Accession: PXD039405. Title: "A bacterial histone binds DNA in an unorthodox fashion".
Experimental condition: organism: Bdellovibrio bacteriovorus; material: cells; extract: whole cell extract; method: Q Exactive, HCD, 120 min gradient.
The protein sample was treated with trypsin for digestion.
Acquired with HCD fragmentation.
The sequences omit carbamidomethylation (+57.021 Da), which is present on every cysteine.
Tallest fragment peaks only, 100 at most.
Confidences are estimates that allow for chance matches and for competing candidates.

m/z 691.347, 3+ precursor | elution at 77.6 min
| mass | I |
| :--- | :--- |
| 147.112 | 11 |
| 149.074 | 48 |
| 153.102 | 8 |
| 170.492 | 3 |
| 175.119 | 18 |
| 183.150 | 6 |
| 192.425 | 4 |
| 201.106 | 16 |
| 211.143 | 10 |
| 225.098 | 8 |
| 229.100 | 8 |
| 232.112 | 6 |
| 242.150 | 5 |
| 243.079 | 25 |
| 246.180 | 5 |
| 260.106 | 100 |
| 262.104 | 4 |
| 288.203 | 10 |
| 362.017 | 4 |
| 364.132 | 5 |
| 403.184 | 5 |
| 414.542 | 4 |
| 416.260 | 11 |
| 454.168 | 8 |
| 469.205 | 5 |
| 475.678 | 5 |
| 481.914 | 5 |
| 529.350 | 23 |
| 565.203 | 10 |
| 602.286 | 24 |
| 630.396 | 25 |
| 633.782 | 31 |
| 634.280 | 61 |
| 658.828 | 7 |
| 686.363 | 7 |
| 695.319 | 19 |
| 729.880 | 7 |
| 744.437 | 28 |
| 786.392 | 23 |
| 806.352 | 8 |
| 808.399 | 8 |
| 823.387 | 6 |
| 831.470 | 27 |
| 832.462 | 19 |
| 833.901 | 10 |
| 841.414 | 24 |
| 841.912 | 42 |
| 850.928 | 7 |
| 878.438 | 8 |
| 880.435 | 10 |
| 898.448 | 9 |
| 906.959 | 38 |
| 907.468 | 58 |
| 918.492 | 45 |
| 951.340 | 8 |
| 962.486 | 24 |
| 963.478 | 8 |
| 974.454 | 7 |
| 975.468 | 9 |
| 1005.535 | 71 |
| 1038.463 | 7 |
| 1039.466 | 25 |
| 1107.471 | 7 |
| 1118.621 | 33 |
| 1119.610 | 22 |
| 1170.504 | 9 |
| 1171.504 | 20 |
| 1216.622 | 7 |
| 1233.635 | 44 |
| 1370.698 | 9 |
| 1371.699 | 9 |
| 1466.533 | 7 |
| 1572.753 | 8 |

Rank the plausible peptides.
MQIQNSHDLSSSNTLQLR (0.99)

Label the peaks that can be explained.
175.12 [y1], 288.20 [y2], 416.26 [y3], 529.35 [y4], 630.40 [y5], 744.44 [y6], 831.47 [y7], 918.49 [y8], 1005.54 [y9], 1118.62 [y10], 1233.64 [y11], 1370.70 [y12], 786.39 [y14++], 906.96 [y16++], 260.11 [b2], 1216.62 [y11-NH3], 841.41 [y15-H2O++], 841.91 [y15-NH3++], 898.45 [y16-NH3++], 962.49 [y17-NH3++], 243.08 [b2-NH3], 232.11 [a2], 225.10 [internal-SH], 242.15 [internal-QI], 262.10 [internal-SSS], 403.18 [internal-DLSS], 454.17 [internal-NSHD], 907.47 [y16++ isotope], 1371.70 [y12 isotope]

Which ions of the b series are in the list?
b2.

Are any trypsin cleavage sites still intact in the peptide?
No missed sites.

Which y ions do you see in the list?
y1, y2, y3, y4, y5, y6, y7, y8, y9, y10, y11, y12, y14 and y16.